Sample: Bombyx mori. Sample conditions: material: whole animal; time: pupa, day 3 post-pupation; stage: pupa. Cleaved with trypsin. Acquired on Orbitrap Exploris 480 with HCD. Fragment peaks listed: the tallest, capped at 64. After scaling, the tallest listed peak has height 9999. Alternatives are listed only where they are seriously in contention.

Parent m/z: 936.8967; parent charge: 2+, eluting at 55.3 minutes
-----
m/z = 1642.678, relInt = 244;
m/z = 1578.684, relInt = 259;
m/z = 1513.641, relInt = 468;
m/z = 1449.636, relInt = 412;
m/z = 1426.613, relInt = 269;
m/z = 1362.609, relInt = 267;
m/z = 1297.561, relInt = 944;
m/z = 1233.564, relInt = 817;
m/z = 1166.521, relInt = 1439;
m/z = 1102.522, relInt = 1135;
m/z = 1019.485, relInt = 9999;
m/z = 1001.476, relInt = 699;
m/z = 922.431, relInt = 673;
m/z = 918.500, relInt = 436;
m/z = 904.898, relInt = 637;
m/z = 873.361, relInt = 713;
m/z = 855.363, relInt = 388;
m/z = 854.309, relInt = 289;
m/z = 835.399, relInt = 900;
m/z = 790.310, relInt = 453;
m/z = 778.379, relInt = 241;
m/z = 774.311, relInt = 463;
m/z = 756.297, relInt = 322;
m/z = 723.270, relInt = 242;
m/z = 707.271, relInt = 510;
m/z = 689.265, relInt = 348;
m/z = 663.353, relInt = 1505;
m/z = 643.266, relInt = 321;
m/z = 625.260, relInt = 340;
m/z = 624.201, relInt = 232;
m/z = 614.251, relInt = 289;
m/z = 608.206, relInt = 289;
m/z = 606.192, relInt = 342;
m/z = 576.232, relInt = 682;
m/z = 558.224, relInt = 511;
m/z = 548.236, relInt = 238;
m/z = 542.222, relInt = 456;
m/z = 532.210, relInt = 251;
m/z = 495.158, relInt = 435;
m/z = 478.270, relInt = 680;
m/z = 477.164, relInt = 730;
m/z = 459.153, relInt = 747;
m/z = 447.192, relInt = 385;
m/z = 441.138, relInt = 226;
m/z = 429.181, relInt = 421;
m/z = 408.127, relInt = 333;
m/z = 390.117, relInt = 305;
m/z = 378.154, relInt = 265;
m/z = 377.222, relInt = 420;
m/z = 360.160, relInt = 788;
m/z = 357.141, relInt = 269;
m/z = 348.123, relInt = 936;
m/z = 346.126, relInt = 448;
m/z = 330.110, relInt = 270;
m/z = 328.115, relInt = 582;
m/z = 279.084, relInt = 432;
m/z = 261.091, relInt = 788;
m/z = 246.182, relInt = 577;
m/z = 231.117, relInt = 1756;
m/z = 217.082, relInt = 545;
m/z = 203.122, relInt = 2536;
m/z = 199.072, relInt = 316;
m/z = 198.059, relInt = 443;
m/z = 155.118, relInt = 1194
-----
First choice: VMESEMM(ox)PSGDGQTMVK (prob. 99%)
Molecular formula: C74H125N19O29S4
Calculated mass: 1871.7773 Da
Mass error: +0.8 ppm
Measured neutral mass: 1871.779 Da
Residues whose order the peaks leave open: V1-M2, G12-Q13, V16-K17
Fragment ions:
-----
m/z = 1642.678, relInt = 244, ann = y15+;
m/z = 1578.684, relInt = 259, ann = y15-CH4SO+;
m/z = 1513.641, relInt = 468, ann = y14+;
m/z = 1449.636, relInt = 412, ann = y14-CH4SO+;
m/z = 1426.613, relInt = 269, ann = y13+;
m/z = 1362.609, relInt = 267, ann = y13-CH4SO+;
m/z = 1297.561, relInt = 944, ann = y12+;
m/z = 1233.564, relInt = 817, ann = y12-CH4SO+;
m/z = 1166.521, relInt = 1439, ann = y11+;
m/z = 1102.522, relInt = 1135, ann = y11-CH4SO+;
m/z = 1019.485, relInt = 9999, ann = y10+;
m/z = 1001.476, relInt = 699, ann = y10-H2O+;
m/z = 922.431, relInt = 673, ann = y9+;
m/z = 918.500, relInt = 436, ann = none;
m/z = 904.898, relInt = 637, ann = precursor-CH4SO++;
m/z = 873.361, relInt = 713, ann = none;
m/z = 855.363, relInt = 388, ann = none;
m/z = 854.309, relInt = 289, ann = b7+;
m/z = 835.399, relInt = 900, ann = y8+;
m/z = 790.310, relInt = 453, ann = b7-CH4SO+;
m/z = 778.379, relInt = 241, ann = y7+;
m/z = 774.311, relInt = 463, ann = none;
m/z = 756.297, relInt = 322, ann = none;
m/z = 723.270, relInt = 242, ann = none;
m/z = 707.271, relInt = 510, ann = b6+;
m/z = 689.265, relInt = 348, ann = b6-H2O+;
m/z = 663.353, relInt = 1505, ann = y6+;
m/z = 643.266, relInt = 321, ann = none;
m/z = 625.260, relInt = 340, ann = none;
m/z = 624.201, relInt = 232, ann = none;
m/z = 614.251, relInt = 289, ann = none;
m/z = 608.206, relInt = 289, ann = none;
m/z = 606.192, relInt = 342, ann = none;
m/z = 576.232, relInt = 682, ann = b5+;
m/z = 558.224, relInt = 511, ann = b5-H2O+;
m/z = 548.236, relInt = 238, ann = a5+;
m/z = 542.222, relInt = 456, ann = int. PSGDGQ;
m/z = 532.210, relInt = 251, ann = none;
m/z = 495.158, relInt = 435, ann = int. SEMM(ox);
m/z = 478.270, relInt = 680, ann = y4+;
m/z = 477.164, relInt = 730, ann = int. MESE;
m/z = 459.153, relInt = 747, ann = none;
m/z = 447.192, relInt = 385, ann = b4+;
m/z = 441.138, relInt = 226, ann = none;
m/z = 429.181, relInt = 421, ann = b4-H2O+;
m/z = 408.127, relInt = 333, ann = int. EMM(ox);
m/z = 390.117, relInt = 305, ann = int. EMM(ox)-H2O;
m/z = 378.154, relInt = 265, ann = none;
m/z = 377.222, relInt = 420, ann = y3+;
m/z = 360.160, relInt = 788, ann = b3+;
m/z = 357.141, relInt = 269, ann = int. PSGD;
m/z = 348.123, relInt = 936, ann = int. MES;
m/z = 346.126, relInt = 448, ann = int. ESE;
m/z = 330.110, relInt = 270, ann = int. MES-H2O;
m/z = 328.115, relInt = 582, ann = int. ESE-H2O;
m/z = 279.084, relInt = 432, ann = int. MM(ox);
m/z = 261.091, relInt = 788, ann = int. ME;
m/z = 246.182, relInt = 577, ann = y2+;
m/z = 231.117, relInt = 1756, ann = b2+;
m/z = 217.082, relInt = 545, ann = int. ES;
m/z = 203.122, relInt = 2536, ann = a2+;
m/z = 199.072, relInt = 316, ann = int. ES-H2O;
m/z = 198.059, relInt = 443, ann = none;
m/z = 155.118, relInt = 1194, ann = none
-----